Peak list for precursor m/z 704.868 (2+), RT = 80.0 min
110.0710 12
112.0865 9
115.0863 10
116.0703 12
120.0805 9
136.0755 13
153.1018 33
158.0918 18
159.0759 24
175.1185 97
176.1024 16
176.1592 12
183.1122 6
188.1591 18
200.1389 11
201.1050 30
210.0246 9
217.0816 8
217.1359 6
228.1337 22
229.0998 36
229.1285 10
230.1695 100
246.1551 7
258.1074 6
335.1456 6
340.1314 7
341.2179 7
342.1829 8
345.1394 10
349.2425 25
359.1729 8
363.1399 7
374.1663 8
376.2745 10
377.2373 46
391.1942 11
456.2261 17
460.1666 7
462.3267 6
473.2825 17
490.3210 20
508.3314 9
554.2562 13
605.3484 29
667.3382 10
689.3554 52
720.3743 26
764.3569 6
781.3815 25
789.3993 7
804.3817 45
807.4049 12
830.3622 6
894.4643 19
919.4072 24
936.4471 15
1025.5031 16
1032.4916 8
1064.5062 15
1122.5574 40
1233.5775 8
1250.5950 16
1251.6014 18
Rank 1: (tmt)-FLN(deam)DSEQVAR
Probability correct: 99%
Modified residues: a TMT 6/10/11-plex tag on the N-terminus and deamidation on N3; Formula: C58[13C]4H98N15[15N]O21; Calculated mass: 1407.7197 Da; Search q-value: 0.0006; Protein: Transmembrane and ubiquitin-like domain-containing protein 1 (TMUB1, Q9BVT8); Protein positions: 109-118; Protein's organism: Homo sapiens; Residues whose order the peaks leave open: none
Fragment ions: 112.0865 is immonium R-NH3, 120.0805 is immonium F, 158.0918 is y1-NH3, 175.1185 is y1, 200.1389 is internal QV-CO, 217.0816 is internal SE, 228.1337 is internal QV, 229.1285 is y2-NH3, 230.1695 is intact tag, 246.1551 is y2, 258.1074 is internal EQ, 345.1394 is internal SEQ, 349.2425 is a1, 377.2373 is b1, 460.1666 is internal DSEQ, 462.3267 is a2, 473.2825 is y4, 490.3210 is b2, 605.3484 is b3, 689.3554 is y6, 720.3743 is b4, 789.3993 is b5-H2O, 804.3817 is y7, 807.4049 is b5, 919.4072 is y8, 936.4471 is b6, 1032.4916 is y9, 1064.5062 is b7

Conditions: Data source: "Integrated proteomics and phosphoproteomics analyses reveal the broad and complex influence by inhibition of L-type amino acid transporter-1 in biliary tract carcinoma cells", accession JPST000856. The sample was sourced from Homo sapiens. Sample conditions: strain: KKU-100; material: biliary tract cancer cells; extract: whole proteome. Peptides were produced with trypsin as the protease. Acquisition was done on Q Exactive.